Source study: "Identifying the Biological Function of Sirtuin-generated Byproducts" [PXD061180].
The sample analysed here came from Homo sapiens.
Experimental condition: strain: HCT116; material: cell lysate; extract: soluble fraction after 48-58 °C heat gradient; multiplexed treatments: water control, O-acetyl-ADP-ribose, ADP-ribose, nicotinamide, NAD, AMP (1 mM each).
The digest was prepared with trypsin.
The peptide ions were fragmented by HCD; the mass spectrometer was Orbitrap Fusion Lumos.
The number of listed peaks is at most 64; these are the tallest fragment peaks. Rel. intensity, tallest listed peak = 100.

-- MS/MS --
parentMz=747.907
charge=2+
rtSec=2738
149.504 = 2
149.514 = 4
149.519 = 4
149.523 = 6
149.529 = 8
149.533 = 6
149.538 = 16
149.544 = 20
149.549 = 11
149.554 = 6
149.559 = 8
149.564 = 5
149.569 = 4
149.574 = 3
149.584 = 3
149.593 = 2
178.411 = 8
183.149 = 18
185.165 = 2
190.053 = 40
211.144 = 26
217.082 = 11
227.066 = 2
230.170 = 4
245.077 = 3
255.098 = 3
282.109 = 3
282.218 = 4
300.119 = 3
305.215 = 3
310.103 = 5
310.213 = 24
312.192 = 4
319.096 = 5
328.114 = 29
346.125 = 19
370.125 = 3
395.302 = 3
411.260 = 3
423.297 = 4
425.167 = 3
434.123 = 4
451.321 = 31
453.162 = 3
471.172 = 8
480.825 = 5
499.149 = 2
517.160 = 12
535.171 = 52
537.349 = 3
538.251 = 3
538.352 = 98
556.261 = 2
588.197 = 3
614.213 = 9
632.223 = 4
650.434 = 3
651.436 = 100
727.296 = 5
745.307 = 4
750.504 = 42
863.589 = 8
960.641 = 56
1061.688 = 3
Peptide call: [Acetyl]-M[Oxidation]EDTPLVISK[TMTpro], 0.99
PTMs: acetylation on the N-terminus, oxidation on M1 and a TMTpro tag on K10
Formula: C59[13C]7H112N12[15N]2O22S
Bonds covered: 9 of 9
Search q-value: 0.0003
Protein match: Proteasome assembly chaperone 3 (PSMG3, Q9BT73)
Position in protein: 1-10
Order not shown by the fragments: none
Identified fragments:
y1: 451.321
y2: 538.352
y3: 651.436
y4: 750.504
y5: 863.589
y6: 960.641
y6++: 480.825
y7: 1061.688
b1: 190.053
b2: 319.096
b3: 434.123
b4: 535.171
b5: 632.223
b6: 745.307
y5-H2O++: 423.297
b2-CH4SO: 255.098
b3-CH4SO: 370.125
b4-CH4SO: 471.172
b4-H2O: 517.160
b5-H2O: 614.213
b6-H2O: 727.296
int PL-CO: 183.149
int PL: 211.144
int DT: 217.082
int ED-H2O: 227.066
int ED: 245.077
int PLV: 310.213
int TPL: 312.192
int EDT-H2O: 328.114
int EDT: 346.125
int TPLV: 411.260
intact tag: 305.215